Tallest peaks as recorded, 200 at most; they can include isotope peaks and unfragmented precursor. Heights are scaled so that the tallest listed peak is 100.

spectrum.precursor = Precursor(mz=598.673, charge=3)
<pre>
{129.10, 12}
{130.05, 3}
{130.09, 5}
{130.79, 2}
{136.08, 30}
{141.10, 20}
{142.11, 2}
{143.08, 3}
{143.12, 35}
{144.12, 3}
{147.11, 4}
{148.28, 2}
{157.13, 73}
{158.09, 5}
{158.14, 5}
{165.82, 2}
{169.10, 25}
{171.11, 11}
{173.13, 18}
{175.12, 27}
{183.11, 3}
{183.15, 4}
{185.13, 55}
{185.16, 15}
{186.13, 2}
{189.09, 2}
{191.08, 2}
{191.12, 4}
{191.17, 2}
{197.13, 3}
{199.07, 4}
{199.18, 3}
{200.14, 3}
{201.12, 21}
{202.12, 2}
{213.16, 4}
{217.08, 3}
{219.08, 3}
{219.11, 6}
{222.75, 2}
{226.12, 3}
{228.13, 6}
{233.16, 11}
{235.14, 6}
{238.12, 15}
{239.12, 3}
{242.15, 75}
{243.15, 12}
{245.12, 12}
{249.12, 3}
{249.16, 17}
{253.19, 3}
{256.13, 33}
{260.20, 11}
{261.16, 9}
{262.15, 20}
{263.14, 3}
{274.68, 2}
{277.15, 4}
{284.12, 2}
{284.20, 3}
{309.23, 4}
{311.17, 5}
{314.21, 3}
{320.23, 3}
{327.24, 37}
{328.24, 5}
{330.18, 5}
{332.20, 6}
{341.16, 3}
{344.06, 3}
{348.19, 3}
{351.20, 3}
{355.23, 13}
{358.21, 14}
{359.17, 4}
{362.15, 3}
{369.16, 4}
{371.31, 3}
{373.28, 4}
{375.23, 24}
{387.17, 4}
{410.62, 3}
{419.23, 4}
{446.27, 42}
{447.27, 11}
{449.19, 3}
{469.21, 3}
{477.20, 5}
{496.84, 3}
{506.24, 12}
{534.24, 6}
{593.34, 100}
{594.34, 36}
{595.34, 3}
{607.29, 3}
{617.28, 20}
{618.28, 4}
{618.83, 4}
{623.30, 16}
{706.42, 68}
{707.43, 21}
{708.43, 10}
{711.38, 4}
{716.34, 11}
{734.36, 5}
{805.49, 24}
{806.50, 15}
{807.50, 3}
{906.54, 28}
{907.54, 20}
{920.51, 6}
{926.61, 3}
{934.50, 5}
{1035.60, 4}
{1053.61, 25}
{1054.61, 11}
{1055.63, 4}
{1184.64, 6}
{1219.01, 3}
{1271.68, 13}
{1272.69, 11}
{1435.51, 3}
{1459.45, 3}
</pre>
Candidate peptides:
1. AIGIPASMFTVIFALSR (prob. 99%)
Formula: C84H136N20O21S; Share of listed intensity explained: 78%; From protein: Citrate synthase (gltA, B6EHU9); Species: Aliivibrio salmonicida; Precursor neutral mass: 1792.997 Da
Fragment annotation: 593.34 = y_5, 242.15 = b_3, 157.13 = a_2, 706.42 = y_6, 185.13 = b_2, 446.27 = y_4, 327.24 = a_4, 594.34 = y_5 isotope, 143.12 = IG-CO internal, 256.13 = PAS internal, 906.54 = y_8, 175.12 = y_1, 1053.61 = y_9, 169.10 = PA internal, 805.49 = y_7, 375.23 = y_3, 707.43 = y_6 isotope, 201.12 = TV internal, 262.15 = y_2, 907.54 = y_8 isotope, 141.10 = PA-CO internal, 173.13 = TV-CO internal, 806.50 = y_7 isotope, 238.12 = PAS-H2O internal, 185.16 = VI-CO internal, 358.21 = y_3-NH3, 1271.68 = y_11, 355.23 = b_4, 245.12 = y_2-NH3, 243.15 = b_3 isotope, 447.27 = y_4 isotope, 1054.61 = y_9 isotope, 171.11 = IG internal, 1272.69 = y_11 isotope, 233.16 = IF-CO internal, 708.43 = y_6 2nd isotope, 261.16 = IF internal, 1184.64 = y_10, 332.20 = IFA internal, 534.24 = PASMF internal, 219.11 = FA internal, 328.24 = a_4 isotope, 158.09 = y_1-NH3, 330.18 = FTV-H2O internal, 158.14 = a_2 isotope, 1035.60 = y_9-H2O, 419.23 = FALS internal, 387.17 = PASM internal, 213.16 = VI internal, 191.12 = FA-CO internal, 711.38 = y_13-H2O++, 807.50 = y_7 2nd isotope, 595.34 = y_5 2nd isotope, 183.11 = TV-H2O internal, 239.12 = PAS-H2O internal isotope, 249.12 = FT internal, 314.21 = TVI internal, 348.19 = FTV internal, 284.20 = IGI internal, 219.08 = SM internal, 144.12 = IG-CO internal isotope, 186.13 = b_2 isotope, 191.08 = SM-CO internal, 142.11 = PA-CO internal isotope

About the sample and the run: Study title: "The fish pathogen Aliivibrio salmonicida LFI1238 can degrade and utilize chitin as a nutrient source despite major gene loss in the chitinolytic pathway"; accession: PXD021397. Taxonomy: Aliivibrio salmonicida LFI1238. Cultures in minimal medium with 1% beta-chitin harvested at mid-exponential phase; supernatant, pellet and chitin-bound fractions; BugBuster lysis, TCA precipitation, short SDS-gel cleanup, in-gel trypsin digestion, C18 ZipTip; label-free LC-MS/MS on Q Exactive. Conditions of this sample: strain: LFI1238; medium: minimal medium with 1% beta-chitin as sole carbon source; time: mid-exponential phase. Protease: trypsin. The peptide ions were fragmented by HCD; the mass spectrometer was Q Exactive.